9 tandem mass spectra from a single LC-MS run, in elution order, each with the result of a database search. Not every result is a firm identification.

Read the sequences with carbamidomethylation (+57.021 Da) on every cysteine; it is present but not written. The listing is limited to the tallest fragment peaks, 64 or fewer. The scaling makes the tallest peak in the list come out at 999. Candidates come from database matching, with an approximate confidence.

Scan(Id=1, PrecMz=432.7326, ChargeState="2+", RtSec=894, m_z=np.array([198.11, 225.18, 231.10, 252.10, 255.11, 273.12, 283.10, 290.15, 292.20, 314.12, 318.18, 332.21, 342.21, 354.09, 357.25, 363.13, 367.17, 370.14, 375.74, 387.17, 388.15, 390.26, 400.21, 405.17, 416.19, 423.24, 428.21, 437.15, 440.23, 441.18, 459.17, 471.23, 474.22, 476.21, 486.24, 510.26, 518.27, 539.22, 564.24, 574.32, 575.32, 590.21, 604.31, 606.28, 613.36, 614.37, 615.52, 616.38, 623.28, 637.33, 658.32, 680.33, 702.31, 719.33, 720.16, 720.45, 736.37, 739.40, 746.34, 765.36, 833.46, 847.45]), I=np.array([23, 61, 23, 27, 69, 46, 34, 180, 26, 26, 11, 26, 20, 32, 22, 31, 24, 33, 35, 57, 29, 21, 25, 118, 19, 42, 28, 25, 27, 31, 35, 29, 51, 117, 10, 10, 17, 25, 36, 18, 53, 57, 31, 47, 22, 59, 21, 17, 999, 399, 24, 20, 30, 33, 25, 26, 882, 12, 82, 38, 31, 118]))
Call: KLFADDR
Confidence in the match: 99%
Close rivals: none found
PTMs: none | Intensity explained: 54% | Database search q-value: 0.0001 | Neutral mass: 863.451 Da
Identified fragments: 290.15 [y2], 405.17 [y3], 476.21 [y4], 623.28 [y5], 736.37 [y6], 575.32 [b5], 273.12 [y2-NH3], 388.15 [y3-NH3], 719.33 [y6-NH3]

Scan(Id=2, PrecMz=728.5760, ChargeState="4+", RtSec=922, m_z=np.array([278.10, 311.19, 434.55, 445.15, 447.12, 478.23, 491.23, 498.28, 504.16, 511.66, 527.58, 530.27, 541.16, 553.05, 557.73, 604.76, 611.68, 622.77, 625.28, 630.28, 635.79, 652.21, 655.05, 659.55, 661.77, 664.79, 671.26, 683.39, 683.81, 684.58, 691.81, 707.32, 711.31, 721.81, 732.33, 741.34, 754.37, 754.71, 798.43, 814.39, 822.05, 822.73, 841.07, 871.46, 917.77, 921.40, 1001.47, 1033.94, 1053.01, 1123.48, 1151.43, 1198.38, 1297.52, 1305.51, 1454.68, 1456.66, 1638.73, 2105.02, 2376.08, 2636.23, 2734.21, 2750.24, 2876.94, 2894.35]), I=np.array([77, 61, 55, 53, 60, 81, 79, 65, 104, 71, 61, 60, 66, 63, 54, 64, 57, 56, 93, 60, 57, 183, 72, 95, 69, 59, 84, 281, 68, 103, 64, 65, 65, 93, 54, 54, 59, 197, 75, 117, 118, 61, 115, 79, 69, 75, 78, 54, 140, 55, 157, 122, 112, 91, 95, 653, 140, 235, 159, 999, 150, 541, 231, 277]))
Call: YNNGSDGVPKDHGVVSADDDADGKVHSR
Confidence in the match: 90%
Close rivals: none found
PTMs: none | Intensity explained: 16% | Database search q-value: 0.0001 | Neutral mass: 2910.275 Da
Identified fragments: 498.28 [y4], 683.39 [y6], 798.43 [y7], 491.23 [y14+++], 814.39 [y16++], 2105.02 [y20], 1053.01 [y20++], 754.37 [y22+++], 2376.08 [y23], 1454.68 [y14-NH3]

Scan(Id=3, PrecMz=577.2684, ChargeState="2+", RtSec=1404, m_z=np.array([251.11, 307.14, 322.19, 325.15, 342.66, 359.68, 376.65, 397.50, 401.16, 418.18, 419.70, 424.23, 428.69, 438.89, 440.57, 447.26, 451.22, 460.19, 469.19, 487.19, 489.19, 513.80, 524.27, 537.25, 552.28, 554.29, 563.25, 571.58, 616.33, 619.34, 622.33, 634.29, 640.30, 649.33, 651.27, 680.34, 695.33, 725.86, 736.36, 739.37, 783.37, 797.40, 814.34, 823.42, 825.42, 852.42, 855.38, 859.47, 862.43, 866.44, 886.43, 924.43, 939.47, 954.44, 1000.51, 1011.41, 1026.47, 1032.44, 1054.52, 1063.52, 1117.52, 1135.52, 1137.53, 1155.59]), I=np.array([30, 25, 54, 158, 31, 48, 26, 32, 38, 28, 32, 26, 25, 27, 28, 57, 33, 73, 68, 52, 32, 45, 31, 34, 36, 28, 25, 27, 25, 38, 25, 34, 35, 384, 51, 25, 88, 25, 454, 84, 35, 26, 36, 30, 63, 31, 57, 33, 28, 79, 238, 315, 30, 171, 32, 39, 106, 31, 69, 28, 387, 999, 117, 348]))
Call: QTGMSPTEFR
Confidence in the match: 99%
Close rivals: none found
PTMs: none | Intensity explained: 25% | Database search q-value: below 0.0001 | Neutral mass: 1152.522 Da
Identified fragments: 322.19 [y2], 451.22 [y3], 552.28 [y4], 649.33 [y5], 736.36 [y6], 924.43 [y8], 418.18 [b4], 359.68 [y6-H2O++], 487.19 [b5-H2O], 814.34 [b8-H2O]

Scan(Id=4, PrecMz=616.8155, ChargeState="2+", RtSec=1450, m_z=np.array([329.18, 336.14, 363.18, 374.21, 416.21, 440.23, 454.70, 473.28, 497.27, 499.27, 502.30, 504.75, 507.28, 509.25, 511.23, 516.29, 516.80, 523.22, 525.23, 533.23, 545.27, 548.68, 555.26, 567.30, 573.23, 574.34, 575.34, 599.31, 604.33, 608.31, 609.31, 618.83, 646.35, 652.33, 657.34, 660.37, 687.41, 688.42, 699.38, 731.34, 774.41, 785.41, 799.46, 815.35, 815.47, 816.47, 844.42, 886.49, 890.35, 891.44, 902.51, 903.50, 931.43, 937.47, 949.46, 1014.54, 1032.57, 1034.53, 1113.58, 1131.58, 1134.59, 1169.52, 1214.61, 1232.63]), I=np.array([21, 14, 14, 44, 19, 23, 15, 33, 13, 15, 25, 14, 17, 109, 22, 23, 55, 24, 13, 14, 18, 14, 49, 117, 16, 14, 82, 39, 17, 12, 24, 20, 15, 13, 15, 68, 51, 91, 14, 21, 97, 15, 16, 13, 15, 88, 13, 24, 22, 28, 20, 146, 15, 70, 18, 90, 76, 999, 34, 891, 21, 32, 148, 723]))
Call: TPPYNGTLVDR
Confidence in the match: 99%
Close rivals: none found
PTMs: none | Intensity explained: 64% | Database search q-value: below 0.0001 | Neutral mass: 1231.616 Da
Identified fragments: 502.30 [y4], 660.37 [y6], 774.41 [y7], 937.47 [y8], 1034.53 [y9], 1131.58 [y10], 731.34 [b7], 844.42 [b8], 509.25 [y9-NH3++], 1113.58 [y10-H2O], 555.26 [b5-H2O], 608.31 [parent-NH3++], 1232.63 [parent], 533.23 [int. PYNGT]
Likely also present: SLQSQITVAQR/2 at m/z 615.84, with 329.18 [b3], 416.21 [b4], 473.28 [y4], 687.41 [y6], 902.51 [y8]

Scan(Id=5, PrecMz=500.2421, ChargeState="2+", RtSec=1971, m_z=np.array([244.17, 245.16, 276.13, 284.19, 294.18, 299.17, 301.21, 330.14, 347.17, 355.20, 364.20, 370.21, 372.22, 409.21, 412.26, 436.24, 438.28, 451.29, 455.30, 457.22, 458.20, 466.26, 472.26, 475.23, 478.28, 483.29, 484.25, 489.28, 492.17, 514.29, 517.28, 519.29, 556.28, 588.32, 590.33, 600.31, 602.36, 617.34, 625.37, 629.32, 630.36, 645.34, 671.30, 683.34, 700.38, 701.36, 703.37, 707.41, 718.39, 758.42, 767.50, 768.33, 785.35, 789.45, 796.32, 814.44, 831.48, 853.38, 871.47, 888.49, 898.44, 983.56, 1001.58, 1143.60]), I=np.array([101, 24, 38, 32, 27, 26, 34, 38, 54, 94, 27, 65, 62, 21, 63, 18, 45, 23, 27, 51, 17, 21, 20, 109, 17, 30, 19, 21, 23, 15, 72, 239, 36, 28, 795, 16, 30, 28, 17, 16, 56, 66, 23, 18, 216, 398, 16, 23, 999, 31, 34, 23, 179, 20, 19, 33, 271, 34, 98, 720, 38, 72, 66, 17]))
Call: TLNDFDFK
Confidence in the match: 90%
Close rivals: none found
PTMs: none | Intensity explained: 6% | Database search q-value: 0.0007 | Neutral mass: 998.470 Da
Identified fragments: 294.18 [y2], 409.21 [y3], 556.28 [y4], 671.30 [y5], 785.35 [y6], 898.44 [y7], 853.38 [b7], 768.33 [y6-NH3]

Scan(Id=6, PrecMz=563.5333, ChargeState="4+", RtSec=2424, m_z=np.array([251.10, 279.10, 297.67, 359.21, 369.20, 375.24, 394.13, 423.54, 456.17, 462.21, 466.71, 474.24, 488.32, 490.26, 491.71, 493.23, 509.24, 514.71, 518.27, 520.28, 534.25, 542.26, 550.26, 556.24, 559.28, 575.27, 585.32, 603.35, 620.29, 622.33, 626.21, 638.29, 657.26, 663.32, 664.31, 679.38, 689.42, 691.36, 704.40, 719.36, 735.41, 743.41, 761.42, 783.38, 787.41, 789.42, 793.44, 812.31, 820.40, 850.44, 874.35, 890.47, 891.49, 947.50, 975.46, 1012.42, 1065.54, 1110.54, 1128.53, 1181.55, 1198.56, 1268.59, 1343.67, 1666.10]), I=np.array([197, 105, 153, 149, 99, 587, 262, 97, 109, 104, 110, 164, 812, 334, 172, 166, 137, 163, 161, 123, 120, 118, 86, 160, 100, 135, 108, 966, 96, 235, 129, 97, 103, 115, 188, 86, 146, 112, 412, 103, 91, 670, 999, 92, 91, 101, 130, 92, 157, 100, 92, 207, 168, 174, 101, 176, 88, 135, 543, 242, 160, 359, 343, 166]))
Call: EKHNLLDYDASGFGTDLSIR
Confidence in the match: 99%
Close rivals: none found
PTMs: none | Intensity explained: 57% | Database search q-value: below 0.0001 | Neutral mass: 2250.104 Da
Identified fragments: 375.24 [y3], 488.32 [y4], 603.35 [y5], 704.40 [y6], 761.42 [y7], 509.24 [b4], 622.33 [b5], 735.41 [b6], 850.44 [b7], 1128.53 [b9], 550.26 [b15+++], 743.41 [y7-H2O], 890.47 [y8-H2O], 947.50 [y9-H2O], 359.21 [b6-H2O++], 1181.55 [b10-H2O], 1268.59 [b11-H2O], 663.32 [b12-H2O++], 559.28 [parent-NH3++++], 251.10 [int. DY-CO], 279.10 [int. DY], 394.13 [int. DYD]

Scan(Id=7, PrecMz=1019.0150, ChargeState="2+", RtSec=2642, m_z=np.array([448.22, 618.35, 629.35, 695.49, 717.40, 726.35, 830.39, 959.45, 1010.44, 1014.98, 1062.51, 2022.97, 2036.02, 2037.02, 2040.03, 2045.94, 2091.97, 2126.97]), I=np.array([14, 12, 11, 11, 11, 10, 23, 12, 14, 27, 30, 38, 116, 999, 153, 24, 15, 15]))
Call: GKFGDIVFTIEPADEVDGK
Confidence in the match: 60%
Close rivals: none found
Neutral mass: 2036.015 Da
Identified fragments: 830.39 [y8], 959.45 [y9], 717.40 [b7], 2037.02 [parent]

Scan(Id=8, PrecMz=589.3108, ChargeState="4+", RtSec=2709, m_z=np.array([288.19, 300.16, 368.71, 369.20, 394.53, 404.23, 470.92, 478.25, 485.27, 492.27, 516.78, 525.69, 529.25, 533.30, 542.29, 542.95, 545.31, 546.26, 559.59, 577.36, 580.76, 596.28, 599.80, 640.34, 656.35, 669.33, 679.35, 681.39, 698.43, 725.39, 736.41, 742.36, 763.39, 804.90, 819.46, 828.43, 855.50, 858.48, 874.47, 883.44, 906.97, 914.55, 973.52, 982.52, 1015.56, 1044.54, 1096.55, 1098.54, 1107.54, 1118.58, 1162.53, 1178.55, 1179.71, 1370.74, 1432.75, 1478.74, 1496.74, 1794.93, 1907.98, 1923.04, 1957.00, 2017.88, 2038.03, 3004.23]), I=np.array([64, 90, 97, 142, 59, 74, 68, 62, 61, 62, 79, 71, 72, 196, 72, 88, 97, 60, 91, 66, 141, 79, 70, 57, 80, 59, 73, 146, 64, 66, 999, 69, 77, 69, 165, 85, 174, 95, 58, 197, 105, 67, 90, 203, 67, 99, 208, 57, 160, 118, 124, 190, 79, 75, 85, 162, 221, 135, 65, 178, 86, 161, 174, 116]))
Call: TSLEIWKDALTNVM(+15.99)PHVEVR
Confidence in the match: 90%
Close rivals: none found
PTMs: oxidation on M14 | Intensity explained: 36% | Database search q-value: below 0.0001 | Neutral mass: 2353.214 Da
Identified fragments: 736.41 [y6], 368.71 [y6++], 883.44 [y7], 982.52 [y8], 1096.55 [y9], 1496.74 [y13], 542.29 [y14+++], 858.48 [b7], 1044.54 [b9], 485.27 [y4-NH3], 1478.74 [y13-H2O], 1118.58 [y19-NH3++], 478.25 [b8-H2O++], 300.16 [int. DAL]

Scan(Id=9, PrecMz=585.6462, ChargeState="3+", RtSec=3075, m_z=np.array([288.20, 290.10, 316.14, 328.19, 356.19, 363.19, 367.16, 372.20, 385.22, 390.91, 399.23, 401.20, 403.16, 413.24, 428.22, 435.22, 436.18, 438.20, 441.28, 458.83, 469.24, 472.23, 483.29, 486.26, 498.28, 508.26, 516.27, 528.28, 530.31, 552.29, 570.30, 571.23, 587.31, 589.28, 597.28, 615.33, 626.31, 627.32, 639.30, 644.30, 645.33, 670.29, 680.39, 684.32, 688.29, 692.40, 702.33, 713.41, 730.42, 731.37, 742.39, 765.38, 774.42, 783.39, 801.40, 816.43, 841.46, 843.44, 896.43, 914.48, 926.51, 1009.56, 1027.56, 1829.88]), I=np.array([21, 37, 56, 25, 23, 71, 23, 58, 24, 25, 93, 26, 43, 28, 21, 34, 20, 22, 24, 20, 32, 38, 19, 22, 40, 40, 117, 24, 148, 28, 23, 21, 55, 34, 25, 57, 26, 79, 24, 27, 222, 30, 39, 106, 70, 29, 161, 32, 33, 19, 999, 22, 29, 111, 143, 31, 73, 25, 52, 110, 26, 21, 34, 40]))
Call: SSDLLADVLVPDGANLR
Confidence in the match: 99%
Close rivals: none found
PTMs: none | Intensity explained: 63% | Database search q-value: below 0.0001 | Neutral mass: 1753.917 Da
Identified fragments: 288.20 [y2], 530.31 [y5], 645.33 [y6], 742.39 [y7], 841.46 [y8], 290.10 [b3], 516.27 [b5], 587.31 [b6], 702.33 [b7], 801.40 [b8], 914.48 [b9], 385.22 [y3-NH3], 627.32 [y6-H2O], 363.19 [y7-NH3++], 684.32 [b7-H2O], 783.39 [b8-H2O], 328.19 [int. DVL], 413.24 [int. DLLA]

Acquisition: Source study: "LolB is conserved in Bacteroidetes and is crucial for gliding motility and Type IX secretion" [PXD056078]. The sample was obtained from Flavobacterium johnsoniae. The peptides result from digestion with trypsin. Data were collected on timsTOF Pro.